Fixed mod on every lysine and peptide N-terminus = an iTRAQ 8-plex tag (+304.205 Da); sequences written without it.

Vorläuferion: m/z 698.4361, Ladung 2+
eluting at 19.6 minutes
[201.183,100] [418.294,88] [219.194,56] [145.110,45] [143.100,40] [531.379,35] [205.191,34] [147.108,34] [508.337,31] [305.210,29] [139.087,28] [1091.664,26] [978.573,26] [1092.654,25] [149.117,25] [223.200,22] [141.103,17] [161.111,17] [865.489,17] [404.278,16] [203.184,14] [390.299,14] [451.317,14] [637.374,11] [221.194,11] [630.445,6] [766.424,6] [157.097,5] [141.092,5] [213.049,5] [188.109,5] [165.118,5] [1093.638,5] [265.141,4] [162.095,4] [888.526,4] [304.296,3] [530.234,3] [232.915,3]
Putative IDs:
#1 IIVEEGK (0.95)
Modified residues: only the fixed ones | Monoisotopic mass: 1394.8594 Da | Share of listed intensity explained: 33% | Bond coverage: 6 of 6 | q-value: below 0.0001
Peak assignments: {"tag ion": 305.210, "a_1": 390.299, "b_1": 418.294, "y_1": 451.317, "y_2": 508.337, "b_2": 531.379, "b_3": 630.445, "y_3": 637.374, "y_4": 766.424, "y_5": 865.489, "b_5": 888.526, "y_6": 978.573}

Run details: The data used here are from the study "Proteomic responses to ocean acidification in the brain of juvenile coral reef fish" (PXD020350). The origin of the sample is Acanthochromis polyacanthus. Sample conditions: material: whole brain; time: juvenile, 5 weeks old; extract: protein, tryptic peptides, SCX fractionated; mixed channels: control and elevated CO2 (short-term, long-term, inter-generational) for sensitive and tolerant parental phenotypes. Proteins were digested with trypsin. MS/MS acquired on Q Exactive HF.